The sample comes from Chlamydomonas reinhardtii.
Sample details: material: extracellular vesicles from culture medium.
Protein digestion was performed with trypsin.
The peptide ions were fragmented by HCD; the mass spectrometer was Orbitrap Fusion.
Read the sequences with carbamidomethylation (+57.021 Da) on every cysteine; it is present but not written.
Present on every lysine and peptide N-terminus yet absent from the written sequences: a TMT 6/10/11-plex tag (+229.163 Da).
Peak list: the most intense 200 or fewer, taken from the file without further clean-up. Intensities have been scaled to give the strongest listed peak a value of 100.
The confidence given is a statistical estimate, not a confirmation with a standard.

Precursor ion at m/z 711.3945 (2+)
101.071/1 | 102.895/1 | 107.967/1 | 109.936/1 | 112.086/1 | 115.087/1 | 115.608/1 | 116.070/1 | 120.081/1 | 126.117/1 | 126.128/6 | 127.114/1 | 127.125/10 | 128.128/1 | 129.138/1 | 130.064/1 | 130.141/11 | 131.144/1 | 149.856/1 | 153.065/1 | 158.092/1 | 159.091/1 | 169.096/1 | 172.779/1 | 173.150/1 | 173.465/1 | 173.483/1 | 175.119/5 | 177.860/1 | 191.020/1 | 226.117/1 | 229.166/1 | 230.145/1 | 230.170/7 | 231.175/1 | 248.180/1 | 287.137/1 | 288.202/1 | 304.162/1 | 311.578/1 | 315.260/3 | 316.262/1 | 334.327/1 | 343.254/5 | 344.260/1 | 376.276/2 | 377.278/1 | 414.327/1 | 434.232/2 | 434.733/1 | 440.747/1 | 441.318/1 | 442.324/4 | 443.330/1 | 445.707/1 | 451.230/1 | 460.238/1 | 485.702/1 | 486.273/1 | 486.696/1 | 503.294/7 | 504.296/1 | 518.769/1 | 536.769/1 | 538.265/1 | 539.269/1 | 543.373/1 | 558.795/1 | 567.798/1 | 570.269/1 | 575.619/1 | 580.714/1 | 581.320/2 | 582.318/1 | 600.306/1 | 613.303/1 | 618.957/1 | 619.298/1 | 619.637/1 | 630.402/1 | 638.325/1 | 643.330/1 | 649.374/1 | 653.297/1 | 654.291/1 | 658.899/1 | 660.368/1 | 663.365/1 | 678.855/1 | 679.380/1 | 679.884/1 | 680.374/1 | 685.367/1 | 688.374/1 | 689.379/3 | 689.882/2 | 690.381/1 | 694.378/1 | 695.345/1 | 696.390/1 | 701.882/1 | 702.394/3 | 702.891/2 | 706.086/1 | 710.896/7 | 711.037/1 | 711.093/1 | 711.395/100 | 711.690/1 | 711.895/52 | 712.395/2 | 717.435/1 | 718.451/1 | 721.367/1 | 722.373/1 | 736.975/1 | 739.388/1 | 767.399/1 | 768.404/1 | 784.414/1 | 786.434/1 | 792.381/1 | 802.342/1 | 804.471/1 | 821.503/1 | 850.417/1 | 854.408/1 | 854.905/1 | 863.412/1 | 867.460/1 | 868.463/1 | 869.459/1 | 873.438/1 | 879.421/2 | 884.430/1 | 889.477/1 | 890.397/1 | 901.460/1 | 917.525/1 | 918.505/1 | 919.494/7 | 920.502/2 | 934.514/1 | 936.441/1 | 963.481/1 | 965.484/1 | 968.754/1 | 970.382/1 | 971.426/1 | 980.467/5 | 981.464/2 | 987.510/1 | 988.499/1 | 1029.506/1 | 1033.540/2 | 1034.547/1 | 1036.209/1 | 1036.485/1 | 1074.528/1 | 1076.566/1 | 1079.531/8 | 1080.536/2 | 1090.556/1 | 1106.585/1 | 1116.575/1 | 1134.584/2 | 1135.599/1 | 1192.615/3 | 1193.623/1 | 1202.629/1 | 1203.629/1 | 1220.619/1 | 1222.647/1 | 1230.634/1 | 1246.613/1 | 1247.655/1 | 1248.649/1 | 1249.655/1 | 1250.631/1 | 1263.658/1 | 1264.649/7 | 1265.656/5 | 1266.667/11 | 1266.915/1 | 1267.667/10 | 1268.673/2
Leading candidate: LVTSSSDNTLR - 99%
Mods: only the fixed ones | Cleavages seen: 10 of 10 | Source protein: Nephrocystin 3-like N-terminal domain-containing protein (CHLRE_04g222000v5, A0A2K3DUD7) | Position in protein: 1339-1349 | Species: Chlamydomonas reinhardtii | Observed mass: 1420.774 Da | Order not shown by the fragments: none
Peak labels: y1 = 175.119, y2 = 288.202, y4 = 503.294, y7 = 792.381, y8 = 879.421, y9 = 980.467, y10 = 1079.531, b1 = 343.254, b2 = 442.324, b3 = 543.373, b4 = 630.402, b5 = 717.435, b6 = 804.471, b7 = 919.494, b8 = 1033.540, b9 = 1134.584, b10 = 1247.655, y1-NH3 = 158.092, y4-NH3 = 486.273, y5-H2O = 600.306, b9-H2O = 1116.575, b10-NH3 = 1230.634, a1 = 315.260, a2 = 414.327, a9 = 1106.585, p-H2O²⁺ = 702.394, p²⁺ = 711.395, imm. R-NH3 = 112.086, tag ion = 230.170, reporter ion = 126.117, reporter ion = 126.128, reporter ion = 127.125, reporter ion = 128.128, reporter ion = 129.138, reporter ion = 130.141, reporter ion = 131.144, tag ion M+1 = 231.175, a1 M+1 = 316.262, b1 M+1 = 344.260, b2 M+1 = 443.330, y4 M+1 = 504.296, p-H2O²⁺ M+1 = 702.891, p²⁺ M+1 = 711.895, p²⁺ M+2 = 712.395, b7 M+1 = 920.502, y9 M+1 = 981.464, b8 M+1 = 1034.547, y10 M+1 = 1080.536, b10 M+1 = 1248.649, b10 M+2 = 1249.655